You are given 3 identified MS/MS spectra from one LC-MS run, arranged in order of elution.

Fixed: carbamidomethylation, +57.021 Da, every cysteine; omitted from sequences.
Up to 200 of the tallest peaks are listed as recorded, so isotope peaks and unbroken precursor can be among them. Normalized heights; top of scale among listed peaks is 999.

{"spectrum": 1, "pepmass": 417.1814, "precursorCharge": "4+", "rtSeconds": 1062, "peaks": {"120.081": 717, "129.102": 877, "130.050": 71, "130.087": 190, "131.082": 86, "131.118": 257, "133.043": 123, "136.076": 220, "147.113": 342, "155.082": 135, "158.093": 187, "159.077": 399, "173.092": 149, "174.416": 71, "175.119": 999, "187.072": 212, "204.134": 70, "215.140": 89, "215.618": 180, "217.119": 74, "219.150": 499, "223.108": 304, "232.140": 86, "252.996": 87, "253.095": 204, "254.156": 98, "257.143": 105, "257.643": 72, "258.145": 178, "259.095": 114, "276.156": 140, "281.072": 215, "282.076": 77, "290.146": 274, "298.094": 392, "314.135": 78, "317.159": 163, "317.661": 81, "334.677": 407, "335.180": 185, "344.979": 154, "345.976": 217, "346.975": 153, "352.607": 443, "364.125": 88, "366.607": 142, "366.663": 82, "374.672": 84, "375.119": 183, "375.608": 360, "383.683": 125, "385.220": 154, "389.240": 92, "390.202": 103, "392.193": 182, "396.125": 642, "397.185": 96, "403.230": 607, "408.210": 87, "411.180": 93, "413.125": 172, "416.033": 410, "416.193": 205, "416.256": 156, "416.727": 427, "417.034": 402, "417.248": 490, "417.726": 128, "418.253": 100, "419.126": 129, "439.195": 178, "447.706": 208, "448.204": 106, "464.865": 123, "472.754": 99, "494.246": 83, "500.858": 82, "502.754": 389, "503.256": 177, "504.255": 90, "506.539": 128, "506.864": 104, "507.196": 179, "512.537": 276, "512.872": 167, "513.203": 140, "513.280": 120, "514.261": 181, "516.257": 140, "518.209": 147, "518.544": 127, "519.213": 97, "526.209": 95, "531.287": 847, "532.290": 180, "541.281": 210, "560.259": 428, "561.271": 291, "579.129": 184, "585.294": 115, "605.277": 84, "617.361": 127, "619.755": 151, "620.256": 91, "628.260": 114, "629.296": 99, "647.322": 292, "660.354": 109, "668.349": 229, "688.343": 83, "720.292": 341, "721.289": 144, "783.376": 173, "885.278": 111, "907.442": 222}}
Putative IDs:
1. LCHDNNEDHQLDR - 99%
Fragment assignments:
133.04	immonium C(cam)
158.09	y1-NH3
175.12	y1
257.14	y4-H2O++
257.64	y4-H2O++ iso1
290.15	y2
334.68	y5++
335.18	y5++ iso1
383.68	y6-NH3++
385.22	y3-H2O
392.19	y6++
403.23	y3
411.18	b3
413.13	int. CHD
447.71	y7-H2O++
448.20	y7-H2O++ iso1
464.87	y11+++
513.28	y4-H2O
514.26	y4-NH3
518.21	y12+++
518.54	y12+++ iso1
526.21	b4
531.29	y4
532.29	y4 iso1
619.76	y10-NH3++
620.26	y10-NH3++ iso1
628.26	y10++
668.35	y5
783.38	y6

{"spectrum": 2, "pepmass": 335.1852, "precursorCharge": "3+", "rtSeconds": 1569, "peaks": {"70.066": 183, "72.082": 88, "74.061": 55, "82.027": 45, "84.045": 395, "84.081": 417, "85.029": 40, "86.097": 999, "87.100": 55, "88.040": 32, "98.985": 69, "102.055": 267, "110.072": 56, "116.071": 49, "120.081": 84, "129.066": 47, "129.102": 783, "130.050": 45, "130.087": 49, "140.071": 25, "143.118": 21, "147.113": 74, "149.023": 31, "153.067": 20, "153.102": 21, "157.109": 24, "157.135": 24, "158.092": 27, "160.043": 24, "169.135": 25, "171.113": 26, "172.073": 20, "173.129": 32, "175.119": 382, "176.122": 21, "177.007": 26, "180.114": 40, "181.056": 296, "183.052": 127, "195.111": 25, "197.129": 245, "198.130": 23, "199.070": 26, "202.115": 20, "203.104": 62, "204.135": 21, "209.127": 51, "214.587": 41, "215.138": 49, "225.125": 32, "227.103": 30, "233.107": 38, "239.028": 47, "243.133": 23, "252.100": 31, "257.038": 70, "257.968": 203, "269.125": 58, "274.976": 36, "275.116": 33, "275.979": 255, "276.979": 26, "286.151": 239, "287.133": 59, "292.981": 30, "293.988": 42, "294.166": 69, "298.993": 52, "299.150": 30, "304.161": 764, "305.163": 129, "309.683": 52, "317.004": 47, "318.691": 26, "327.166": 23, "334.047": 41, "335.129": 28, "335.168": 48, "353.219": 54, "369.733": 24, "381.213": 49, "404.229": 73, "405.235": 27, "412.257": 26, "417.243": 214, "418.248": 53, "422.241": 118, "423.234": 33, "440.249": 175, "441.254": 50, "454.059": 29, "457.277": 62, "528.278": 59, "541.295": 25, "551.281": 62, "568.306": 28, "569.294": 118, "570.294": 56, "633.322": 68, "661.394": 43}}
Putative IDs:
1. ELKSEIER - 98%
Fragment assignments:
84.05	immonium E-H2O
84.08	immonium K-NH3
86.10	immonium L/I
87.10	immonium L/I iso1
102.06	a1
157.11	y1-H2O
158.09	y1-NH3
175.12	y1
176.12	y1 iso1
209.13	y3++
215.14	a2
225.13	b2-H2O
243.13	b2
286.15	y2-H2O
287.13	y2-NH3
304.16	y2
305.16	y2 iso1
353.22	b3-H2O
381.21	y6++
417.24	y3
418.25	y3 iso1
440.25	b4-H2O
441.25	b4-H2O iso1
528.28	y4-H2O
569.29	b5-H2O
570.29	b5-H2O iso1
633.32	y5

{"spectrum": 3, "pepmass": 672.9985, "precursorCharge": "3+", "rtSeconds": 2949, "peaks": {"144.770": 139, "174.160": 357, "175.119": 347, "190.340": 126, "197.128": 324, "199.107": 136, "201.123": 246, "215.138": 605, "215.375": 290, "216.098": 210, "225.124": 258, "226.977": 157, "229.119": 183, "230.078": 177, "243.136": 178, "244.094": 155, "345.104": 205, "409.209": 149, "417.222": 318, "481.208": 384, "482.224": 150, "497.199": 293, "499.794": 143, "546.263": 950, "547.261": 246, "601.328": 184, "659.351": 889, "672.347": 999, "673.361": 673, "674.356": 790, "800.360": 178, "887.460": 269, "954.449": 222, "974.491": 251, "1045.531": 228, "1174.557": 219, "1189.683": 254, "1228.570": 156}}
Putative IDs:
1. ELEQSQKEASDLLEQNR - 99%
Fragment assignments:
175.12	y1
201.12	int. DL-CO
215.14	a2
216.10	int. QS
225.12	b2-H2O
229.12	int. DL
243.14	b2
417.22	y3
482.22	b4-H2O
546.26	y4
547.26	y4 iso1
659.35	y5
887.46	y7
954.45	b8-H2O
974.49	y8
1045.53	y9

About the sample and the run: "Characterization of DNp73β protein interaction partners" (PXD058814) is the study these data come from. Taxon: Homo sapiens. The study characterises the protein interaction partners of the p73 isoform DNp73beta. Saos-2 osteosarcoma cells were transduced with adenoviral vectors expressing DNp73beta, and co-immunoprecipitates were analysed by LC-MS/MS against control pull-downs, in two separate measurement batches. Conditions of this sample: strain: Saos-2; material: cells; genotype: adenoviral overexpression of DNp73beta; extract: co-immunoprecipitate. Proteins were cut into peptides with trypsin. Instrument: Q Exactive HF, HCD.